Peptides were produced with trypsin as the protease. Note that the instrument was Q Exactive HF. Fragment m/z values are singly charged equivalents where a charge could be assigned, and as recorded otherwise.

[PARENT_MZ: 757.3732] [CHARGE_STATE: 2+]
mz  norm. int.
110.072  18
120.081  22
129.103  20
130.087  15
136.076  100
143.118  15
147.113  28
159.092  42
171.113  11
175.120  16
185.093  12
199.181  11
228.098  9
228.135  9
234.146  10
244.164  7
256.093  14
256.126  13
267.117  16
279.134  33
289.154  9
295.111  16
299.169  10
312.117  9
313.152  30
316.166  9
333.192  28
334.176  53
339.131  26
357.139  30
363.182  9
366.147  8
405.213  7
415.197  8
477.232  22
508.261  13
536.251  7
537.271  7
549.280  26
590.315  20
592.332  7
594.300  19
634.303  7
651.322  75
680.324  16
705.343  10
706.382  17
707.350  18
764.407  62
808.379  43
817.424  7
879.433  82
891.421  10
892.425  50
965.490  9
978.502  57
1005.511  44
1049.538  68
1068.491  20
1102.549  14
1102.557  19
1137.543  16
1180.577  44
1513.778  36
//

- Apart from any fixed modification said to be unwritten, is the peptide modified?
  No, none.

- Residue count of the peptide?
  Length: 14 residues.

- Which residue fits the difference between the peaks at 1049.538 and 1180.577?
  It works out to 131.039, which fits methionine (M) (residue mass 131.040).

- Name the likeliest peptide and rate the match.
  GLYMAVDLGGTNFR
Confidence: high

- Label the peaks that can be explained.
  imm. F	120.081
imm. Y	136.076
a2	143.118
b2	171.113
y1	175.120
int. LGG	228.135
int. YM-CO	267.117
int. YM	295.111
b3-H2O	316.166
b3	334.176
int. YMA	366.147
a5	508.261
b5	536.251
y5	594.300
y6	651.322
y7	764.407
y8	879.433
y9	978.502
y10	1049.538
y11	1180.577